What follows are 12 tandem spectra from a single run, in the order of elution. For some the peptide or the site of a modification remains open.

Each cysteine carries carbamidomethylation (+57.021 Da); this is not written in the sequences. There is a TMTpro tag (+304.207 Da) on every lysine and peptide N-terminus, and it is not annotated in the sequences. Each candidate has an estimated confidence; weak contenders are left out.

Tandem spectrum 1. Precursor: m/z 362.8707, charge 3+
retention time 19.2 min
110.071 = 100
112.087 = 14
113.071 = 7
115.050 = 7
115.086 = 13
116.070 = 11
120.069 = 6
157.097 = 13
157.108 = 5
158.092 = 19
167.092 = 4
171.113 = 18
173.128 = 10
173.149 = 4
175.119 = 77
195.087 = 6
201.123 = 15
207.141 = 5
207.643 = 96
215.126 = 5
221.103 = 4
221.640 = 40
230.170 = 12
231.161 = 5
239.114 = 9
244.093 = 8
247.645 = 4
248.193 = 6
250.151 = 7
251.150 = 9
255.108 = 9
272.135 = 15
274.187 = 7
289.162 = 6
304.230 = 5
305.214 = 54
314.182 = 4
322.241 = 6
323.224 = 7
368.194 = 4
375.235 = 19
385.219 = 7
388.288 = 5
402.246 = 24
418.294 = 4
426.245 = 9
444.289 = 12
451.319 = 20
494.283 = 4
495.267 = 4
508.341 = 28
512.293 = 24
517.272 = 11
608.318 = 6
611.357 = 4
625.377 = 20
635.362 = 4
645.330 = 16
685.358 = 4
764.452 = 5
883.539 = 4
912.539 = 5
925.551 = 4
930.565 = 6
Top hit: HGADINR - 0.99
Species: Mus musculus
Peaks accounted for: immonium H at 110.071 | immonium R-NH3 at 112.087 | y1-H2O at 157.108 | y1-NH3 at 158.092 | y1 at 175.119 | b1 2+ at 221.640 | int GAD at 244.093 | b2 2+ at 250.151 | y2-NH3 at 272.135 | y2 at 289.162 | intact tag at 305.214 | y3-NH3 at 385.219 | y3 at 402.246 | y4 at 517.272 | y6 at 645.330 | b4 at 685.358

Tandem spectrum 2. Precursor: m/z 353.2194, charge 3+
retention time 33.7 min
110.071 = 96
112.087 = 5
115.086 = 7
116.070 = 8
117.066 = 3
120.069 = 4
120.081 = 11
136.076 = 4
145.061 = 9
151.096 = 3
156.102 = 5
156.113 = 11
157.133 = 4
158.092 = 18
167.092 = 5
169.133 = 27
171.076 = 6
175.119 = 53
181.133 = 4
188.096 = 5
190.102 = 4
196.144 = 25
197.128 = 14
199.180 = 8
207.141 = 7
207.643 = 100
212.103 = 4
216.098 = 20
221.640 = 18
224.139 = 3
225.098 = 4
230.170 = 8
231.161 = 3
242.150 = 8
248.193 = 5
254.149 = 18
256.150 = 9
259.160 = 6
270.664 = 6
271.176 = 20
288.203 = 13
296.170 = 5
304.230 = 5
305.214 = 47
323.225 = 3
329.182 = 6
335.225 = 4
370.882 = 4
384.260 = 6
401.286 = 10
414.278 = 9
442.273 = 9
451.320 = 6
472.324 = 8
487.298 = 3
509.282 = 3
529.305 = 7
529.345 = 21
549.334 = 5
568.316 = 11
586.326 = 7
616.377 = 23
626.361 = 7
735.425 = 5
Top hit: HSGALLR - 0.99
Species: Mus musculus
Peaks accounted for: immonium H at 110.071 | immonium R-NH3 at 112.087 | int SG-CO at 117.066 | int SG at 145.061 | y1-NH3 at 158.092 | y1 at 175.119 | int SGA at 216.098 | b1 2+ at 221.640 | int GAL at 242.150 | b2-H2O 2+ at 256.150 | y2-NH3 at 271.176 | y2 at 288.203 | intact tag at 305.214 | b4 2+ at 329.182 | y3-NH3 at 384.260 | y3 at 401.286 | a1 at 414.278 | b1 at 442.273 | y4 at 472.324 | b2 at 529.305 | y5 at 529.345 | b3-H2O at 568.316 | b3 at 586.326 | y6 at 616.377

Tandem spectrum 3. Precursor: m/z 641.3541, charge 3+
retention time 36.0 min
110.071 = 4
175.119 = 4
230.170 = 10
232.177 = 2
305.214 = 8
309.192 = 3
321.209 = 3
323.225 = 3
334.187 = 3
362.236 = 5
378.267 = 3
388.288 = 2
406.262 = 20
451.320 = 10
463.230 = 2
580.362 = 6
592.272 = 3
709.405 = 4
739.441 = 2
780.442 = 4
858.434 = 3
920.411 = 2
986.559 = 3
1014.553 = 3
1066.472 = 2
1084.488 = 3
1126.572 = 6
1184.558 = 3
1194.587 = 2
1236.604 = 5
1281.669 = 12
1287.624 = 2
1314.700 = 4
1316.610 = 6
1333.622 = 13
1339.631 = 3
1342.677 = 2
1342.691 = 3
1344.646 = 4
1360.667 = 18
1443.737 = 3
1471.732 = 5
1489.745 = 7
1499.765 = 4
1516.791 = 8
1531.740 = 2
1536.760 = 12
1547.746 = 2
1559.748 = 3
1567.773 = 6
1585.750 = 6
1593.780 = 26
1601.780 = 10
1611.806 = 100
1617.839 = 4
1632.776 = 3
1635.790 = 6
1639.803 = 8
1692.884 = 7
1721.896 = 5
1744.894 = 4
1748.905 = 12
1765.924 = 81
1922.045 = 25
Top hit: TPPREEQAEEK - 0.90
Species: Mus musculus
Peaks accounted for: intact tag at 305.214 | a1 at 378.267 | b1 at 406.262 | y1 at 451.320 | y2 at 580.362 | y3 at 709.405 | b4-NH3 at 739.441 | y4 at 780.442 | a6 at 986.559 | b6 at 1014.553 | a9 at 1314.700 | b9 at 1342.691 | a10 at 1443.737 | b10 at 1471.732 | y10-NH3 at 1499.765 | y10 at 1516.791 | p at 1922.045

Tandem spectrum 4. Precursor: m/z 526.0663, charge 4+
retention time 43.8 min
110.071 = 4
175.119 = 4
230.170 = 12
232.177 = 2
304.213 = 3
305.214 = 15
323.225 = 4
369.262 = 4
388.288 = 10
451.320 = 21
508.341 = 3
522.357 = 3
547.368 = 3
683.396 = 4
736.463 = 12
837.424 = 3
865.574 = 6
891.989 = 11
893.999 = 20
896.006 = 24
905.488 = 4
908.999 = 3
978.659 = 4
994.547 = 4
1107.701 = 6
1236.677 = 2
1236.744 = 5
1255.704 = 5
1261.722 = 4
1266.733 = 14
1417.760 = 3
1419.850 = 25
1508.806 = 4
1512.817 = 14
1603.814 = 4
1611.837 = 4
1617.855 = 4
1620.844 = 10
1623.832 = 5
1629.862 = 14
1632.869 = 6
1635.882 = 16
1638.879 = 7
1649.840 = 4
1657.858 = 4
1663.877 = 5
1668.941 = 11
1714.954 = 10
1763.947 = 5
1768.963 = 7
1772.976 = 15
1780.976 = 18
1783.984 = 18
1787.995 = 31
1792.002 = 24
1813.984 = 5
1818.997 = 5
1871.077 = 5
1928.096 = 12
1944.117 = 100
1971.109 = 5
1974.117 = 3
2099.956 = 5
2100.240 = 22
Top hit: KQLEEEERK - 0.90
Species: Mus musculus
Peaks accounted for: y2 2+ at 304.213 | intact tag at 305.214 | b1 2+ at 369.262 | y1 at 451.320 | b6 2+ at 683.396 | y3 at 736.463 | b2 at 865.574 | b3 at 978.659 | y5 at 994.547 | b4 at 1107.701 | y7 at 1236.677 | b5 at 1236.744

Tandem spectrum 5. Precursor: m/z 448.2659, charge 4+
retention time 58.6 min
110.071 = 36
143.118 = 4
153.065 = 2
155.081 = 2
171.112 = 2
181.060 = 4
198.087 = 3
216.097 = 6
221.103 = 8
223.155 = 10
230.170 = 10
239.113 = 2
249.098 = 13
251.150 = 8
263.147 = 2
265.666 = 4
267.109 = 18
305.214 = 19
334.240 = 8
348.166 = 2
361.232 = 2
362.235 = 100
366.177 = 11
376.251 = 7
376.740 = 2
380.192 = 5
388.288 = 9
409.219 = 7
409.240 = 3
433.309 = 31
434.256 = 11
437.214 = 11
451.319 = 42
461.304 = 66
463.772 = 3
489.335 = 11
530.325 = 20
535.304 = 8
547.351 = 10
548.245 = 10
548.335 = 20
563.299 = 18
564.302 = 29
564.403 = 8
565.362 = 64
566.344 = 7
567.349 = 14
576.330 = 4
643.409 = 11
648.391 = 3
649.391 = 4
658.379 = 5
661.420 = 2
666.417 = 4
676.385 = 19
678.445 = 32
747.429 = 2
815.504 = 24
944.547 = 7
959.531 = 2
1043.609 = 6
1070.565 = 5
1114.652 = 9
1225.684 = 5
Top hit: GVSQAVEHINK - 0.99
Peaks accounted for: immonium H at 110.071 | int AV-CO at 143.118 | int AV at 171.112 | int SQ-H2O at 198.087 | int SQ at 216.097 | int HI-CO at 223.155 | int EH-CO at 239.113 | int EH-H2O at 249.098 | int HI at 251.150 | int EH at 267.109 | intact tag at 305.214 | a1 at 334.240 | int VEH-H2O at 348.166 | b1 at 362.235 | int VEH at 366.177 | int EHI at 380.192 | a2 at 433.309 | int AVEH at 437.214 | y1 at 451.319 | b2 at 461.304 | y5-H2O 2+ at 463.772 | b3-H2O at 530.325 | y2-H2O at 547.351 | b3 at 548.335 | y2 at 565.362 | b4-H2O at 658.379 | y3-NH3 at 661.420 | y3 at 678.445 | b5 at 747.429 | y4 at 815.504 | y5 at 944.547 | y6 at 1043.609 | y7 at 1114.652 | b9 at 1225.684

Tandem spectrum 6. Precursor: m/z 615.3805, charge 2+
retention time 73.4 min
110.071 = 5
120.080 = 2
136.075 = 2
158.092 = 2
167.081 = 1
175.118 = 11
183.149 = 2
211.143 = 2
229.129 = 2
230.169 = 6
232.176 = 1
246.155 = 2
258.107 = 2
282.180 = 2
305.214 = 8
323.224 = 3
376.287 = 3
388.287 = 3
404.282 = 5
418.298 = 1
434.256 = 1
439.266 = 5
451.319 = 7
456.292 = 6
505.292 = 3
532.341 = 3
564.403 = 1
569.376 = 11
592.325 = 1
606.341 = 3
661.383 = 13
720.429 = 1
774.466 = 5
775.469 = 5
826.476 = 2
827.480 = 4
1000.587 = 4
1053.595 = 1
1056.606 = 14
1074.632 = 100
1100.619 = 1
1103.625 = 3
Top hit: VQELPLAR - 0.99
Species: Mus musculus
Peaks accounted for: y1-NH3 at 158.092 | y1 at 175.118 | y2-NH3 at 229.129 | y2 at 246.155 | int PLA at 282.180 | intact tag at 305.214 | a1 at 376.287 | b1 at 404.282 | y4-NH3 at 439.266 | y4 at 456.292 | b2 at 532.341 | y5 at 569.376 | b3 at 661.383 | b4 at 774.466 | y7 at 826.476

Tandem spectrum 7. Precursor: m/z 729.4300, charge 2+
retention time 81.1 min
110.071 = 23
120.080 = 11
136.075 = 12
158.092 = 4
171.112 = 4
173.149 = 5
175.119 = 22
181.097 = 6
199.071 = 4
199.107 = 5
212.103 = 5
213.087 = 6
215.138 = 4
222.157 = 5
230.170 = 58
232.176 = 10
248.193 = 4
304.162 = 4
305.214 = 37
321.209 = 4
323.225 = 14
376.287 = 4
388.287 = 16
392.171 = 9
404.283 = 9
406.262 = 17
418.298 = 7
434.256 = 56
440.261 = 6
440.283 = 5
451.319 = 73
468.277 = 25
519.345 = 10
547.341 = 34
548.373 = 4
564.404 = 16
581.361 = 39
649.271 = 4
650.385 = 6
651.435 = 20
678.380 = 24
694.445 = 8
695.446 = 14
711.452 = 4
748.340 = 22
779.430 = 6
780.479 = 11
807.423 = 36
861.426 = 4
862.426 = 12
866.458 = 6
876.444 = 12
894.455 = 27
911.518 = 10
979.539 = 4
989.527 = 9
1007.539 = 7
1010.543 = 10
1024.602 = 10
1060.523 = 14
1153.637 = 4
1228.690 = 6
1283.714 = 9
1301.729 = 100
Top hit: EIMESIK - 0.60; alternatively ELMESIK - 0.40
Peaks accounted for for the first candidate: intact tag at 305.214 | a1 at 406.262 | b1 at 434.256 | y1 at 451.319 | a2 at 519.345 | b2 at 547.341 | y2 at 564.404 | a3 at 650.385 | y3 at 651.435 | b3 at 678.380 | a4 at 779.430 | y4 at 780.479 | b4 at 807.423 | a5 at 866.458 | b5-H2O at 876.444 | b5 at 894.455 | y5 at 911.518 | a6 at 979.539 | b6-H2O at 989.527 | b6 at 1007.539 | y6 at 1024.602
Likely co-fragmented peptide: YLIGSGDNPTIVQEGCR (3+), giving y1 at 175.119 | y3 at 392.171 | b2 at 581.361 | y5 at 649.271 | b3 at 694.445 | y6 at 748.340 | y7 at 861.426 | b7 at 1010.543

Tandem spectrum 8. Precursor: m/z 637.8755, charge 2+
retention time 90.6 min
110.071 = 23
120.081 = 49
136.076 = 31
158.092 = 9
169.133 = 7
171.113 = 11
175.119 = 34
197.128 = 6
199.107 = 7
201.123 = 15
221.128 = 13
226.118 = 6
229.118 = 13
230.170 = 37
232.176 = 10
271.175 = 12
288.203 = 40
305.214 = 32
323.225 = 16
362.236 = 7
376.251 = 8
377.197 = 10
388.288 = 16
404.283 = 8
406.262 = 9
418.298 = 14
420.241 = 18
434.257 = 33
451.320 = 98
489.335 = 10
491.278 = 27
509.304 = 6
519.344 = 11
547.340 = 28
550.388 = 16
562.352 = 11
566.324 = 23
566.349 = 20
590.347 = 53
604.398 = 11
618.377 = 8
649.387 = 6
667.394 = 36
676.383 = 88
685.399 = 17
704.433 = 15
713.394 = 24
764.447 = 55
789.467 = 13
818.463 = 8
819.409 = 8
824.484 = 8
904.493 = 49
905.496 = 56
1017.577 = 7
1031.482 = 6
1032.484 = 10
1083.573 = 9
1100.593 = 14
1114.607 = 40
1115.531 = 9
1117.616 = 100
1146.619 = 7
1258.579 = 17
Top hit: VSLYGYLR - 0.90
Species: Mus musculus
Peaks accounted for: immonium Y at 136.076 | y1-NH3 at 158.092 | y1 at 175.119 | y2-NH3 at 271.175 | y2 at 288.203 | intact tag at 305.214 | b1 at 404.283 | b3 at 604.398 | b5 at 824.484
Likely co-fragmented peptide: EIEIDIEPTDK (3+), giving y1 at 451.320 | b2 at 547.340 | y2 at 566.349 | y3 at 667.394 | b3 at 676.383 | y4 at 764.447 | b4 at 789.467 | b5 at 904.493 | b6 at 1017.577 | b7 at 1146.619

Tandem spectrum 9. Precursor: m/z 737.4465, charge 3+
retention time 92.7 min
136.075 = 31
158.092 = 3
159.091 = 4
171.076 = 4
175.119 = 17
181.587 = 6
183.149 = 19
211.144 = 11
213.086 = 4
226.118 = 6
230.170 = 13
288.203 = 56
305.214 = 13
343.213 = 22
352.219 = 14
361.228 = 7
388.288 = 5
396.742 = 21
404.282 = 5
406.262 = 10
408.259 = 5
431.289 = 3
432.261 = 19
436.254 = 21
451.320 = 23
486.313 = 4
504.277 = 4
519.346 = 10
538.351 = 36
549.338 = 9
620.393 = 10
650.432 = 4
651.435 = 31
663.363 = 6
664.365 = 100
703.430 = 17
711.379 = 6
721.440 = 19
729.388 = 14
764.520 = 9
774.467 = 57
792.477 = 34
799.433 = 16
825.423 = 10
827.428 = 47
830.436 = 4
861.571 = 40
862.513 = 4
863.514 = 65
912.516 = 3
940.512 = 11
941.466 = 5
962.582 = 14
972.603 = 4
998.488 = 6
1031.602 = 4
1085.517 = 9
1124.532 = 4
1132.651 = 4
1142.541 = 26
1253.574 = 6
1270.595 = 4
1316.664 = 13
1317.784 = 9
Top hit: TLTTAAVSTAQPILSK - 0.99
Species: Mus musculus
Peaks accounted for: intact tag at 305.214 | b1 at 406.262 | y5 2+ at 431.289 | y1 at 451.320 | y6-H2O 2+ at 486.313 | b2 at 519.346 | y2 at 538.351 | b3 at 620.393 | y3 at 651.435 | b4-H2O at 703.430 | b4 at 721.440 | y4 at 764.520 | b5-H2O at 774.467 | b5 at 792.477 | y5 at 861.571 | b6 at 863.514 | b7 at 962.582 | y6-NH3 at 972.603 | b8-H2O at 1031.602 | b9-H2O at 1132.651

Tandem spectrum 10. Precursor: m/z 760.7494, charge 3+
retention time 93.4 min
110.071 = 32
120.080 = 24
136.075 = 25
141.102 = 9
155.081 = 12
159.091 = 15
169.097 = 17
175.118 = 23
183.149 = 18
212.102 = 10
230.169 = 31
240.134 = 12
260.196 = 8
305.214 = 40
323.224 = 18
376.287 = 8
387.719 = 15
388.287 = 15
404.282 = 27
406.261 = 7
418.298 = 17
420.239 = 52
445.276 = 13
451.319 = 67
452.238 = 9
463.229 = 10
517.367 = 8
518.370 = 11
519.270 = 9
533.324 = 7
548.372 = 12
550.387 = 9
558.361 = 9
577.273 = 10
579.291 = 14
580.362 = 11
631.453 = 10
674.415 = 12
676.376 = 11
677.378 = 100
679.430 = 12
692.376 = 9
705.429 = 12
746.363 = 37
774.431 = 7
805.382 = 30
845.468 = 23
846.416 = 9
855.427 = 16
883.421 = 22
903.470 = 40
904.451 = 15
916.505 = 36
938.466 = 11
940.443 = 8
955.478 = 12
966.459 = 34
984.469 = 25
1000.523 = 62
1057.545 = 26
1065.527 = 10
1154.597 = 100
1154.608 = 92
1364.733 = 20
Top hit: TGDVPAAPLPGPPNITMATR - 0.99
Species: Mus musculus
Peaks accounted for: y1 at 175.118 | int PAA at 240.134 | intact tag at 305.214 | b1 at 406.261 | b2-H2O at 445.276 | y8 2+ at 452.238 | int PGPPN at 463.229 | y5 at 579.291 | b4 at 677.378 | y6 at 692.376 | b5 at 774.431 | b6 at 845.468 | y8 at 903.470 | b7 at 916.505 | y9 at 1000.523 | y10 at 1057.545 | y11 at 1154.597 | y13 at 1364.733

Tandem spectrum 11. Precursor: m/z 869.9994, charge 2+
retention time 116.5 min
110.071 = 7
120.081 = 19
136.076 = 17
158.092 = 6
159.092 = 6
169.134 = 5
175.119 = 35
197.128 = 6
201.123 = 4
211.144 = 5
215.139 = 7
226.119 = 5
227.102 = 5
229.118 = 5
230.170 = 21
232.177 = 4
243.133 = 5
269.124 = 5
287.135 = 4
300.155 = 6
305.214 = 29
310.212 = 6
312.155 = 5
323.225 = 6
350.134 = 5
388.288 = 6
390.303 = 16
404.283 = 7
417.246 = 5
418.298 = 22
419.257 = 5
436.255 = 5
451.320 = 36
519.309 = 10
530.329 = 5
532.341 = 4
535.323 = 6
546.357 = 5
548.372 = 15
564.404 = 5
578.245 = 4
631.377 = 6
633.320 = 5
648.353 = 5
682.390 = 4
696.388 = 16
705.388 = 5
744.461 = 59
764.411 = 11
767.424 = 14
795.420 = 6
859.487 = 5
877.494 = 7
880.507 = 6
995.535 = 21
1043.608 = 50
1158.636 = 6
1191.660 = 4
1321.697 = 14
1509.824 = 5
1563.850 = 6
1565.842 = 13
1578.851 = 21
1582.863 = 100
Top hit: IYDALDITLIER - 0.99
Species: Mus musculus
Peaks accounted for: immonium Y at 136.076 | y1-NH3 at 158.092 | y1 at 175.119 | int IT-H2O at 197.128 | int LD-CO at 201.123 | int IT at 215.139 | int LD at 229.118 | int IE at 243.133 | y2-NH3 at 287.135 | int DAL at 300.155 | intact tag at 305.214 | int YDA at 350.134 | a1 at 390.303 | y3 at 417.246 | b1 at 418.298 | y4 at 530.329 | y5 at 631.377 | b3 at 696.388 | y6 at 744.461 | b4 at 767.424 | y7 at 859.487 | b5 at 880.507 | b6 at 995.535 | y9 at 1043.608 | y10 at 1158.636 | b8-H2O at 1191.660 | y11 at 1321.697

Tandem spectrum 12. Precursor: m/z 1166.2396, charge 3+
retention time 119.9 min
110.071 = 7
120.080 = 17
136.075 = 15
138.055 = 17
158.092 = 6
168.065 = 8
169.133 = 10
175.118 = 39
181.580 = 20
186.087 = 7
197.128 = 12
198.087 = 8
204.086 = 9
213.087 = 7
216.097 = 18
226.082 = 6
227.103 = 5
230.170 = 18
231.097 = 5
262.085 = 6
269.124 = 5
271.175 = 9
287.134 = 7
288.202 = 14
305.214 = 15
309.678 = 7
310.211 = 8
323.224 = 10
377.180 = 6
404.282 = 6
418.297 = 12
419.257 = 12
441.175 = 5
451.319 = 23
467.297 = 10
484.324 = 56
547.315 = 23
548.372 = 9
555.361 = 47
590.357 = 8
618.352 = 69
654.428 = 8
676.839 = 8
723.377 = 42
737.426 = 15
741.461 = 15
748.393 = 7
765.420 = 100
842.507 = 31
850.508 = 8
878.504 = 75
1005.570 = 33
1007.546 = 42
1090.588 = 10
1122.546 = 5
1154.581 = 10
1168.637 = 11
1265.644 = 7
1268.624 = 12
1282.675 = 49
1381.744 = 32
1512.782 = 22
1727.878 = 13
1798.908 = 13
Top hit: NQAFIEM[+15.9949]NTEEAANTMVNYYTSVAPVLR - 0.99
Species: Mus musculus
Peaks accounted for: immonium F at 120.080 | immonium Y at 136.075 | y1-NH3 at 158.092 | int PV-CO at 169.133 | y1 at 175.118 | int AN at 186.087 | int PV at 197.128 | int NT-H2O at 198.087 | int TE-H2O at 213.087 | int NT at 216.097 | int TE at 231.097 | int M[+15.9949]N at 262.085 | int ANT-H2O at 269.124 | y2-NH3 at 271.175 | int ANT at 287.134 | y2 at 288.202 | intact tag at 305.214 | int PVL at 310.211 | int VNY at 377.180 | b1 at 419.257 | int NYY at 441.175 | y4-NH3 at 467.297 | y4 at 484.324 | b2 at 547.315 | y5 at 555.361 | a3 at 590.357 | b3 at 618.352 | y6 at 654.428 | a4 at 737.426 | y7 at 741.461 | b4-NH3 at 748.393 | b4 at 765.420 | y8 at 842.507 | a5 at 850.508 | b5 at 878.504 | y9 at 1005.570 | b6 at 1007.546 | b7-CH4SO at 1090.588 | b7 at 1154.581 | y10 at 1168.637 | y11-NH3 at 1265.644 | b8 at 1268.624 | y11 at 1282.675 | y12 at 1381.744 | y13 at 1512.782 | y15 at 1727.878 | y16 at 1798.908

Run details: The biological material was derived from Mus musculus. Sample details: material: chondrocytes; extract: total protein (unenriched); fraction: 04. The protein sample was treated with trypsin for digestion. The mass spectrometer used for acquisition was Orbitrap Fusion Lumos.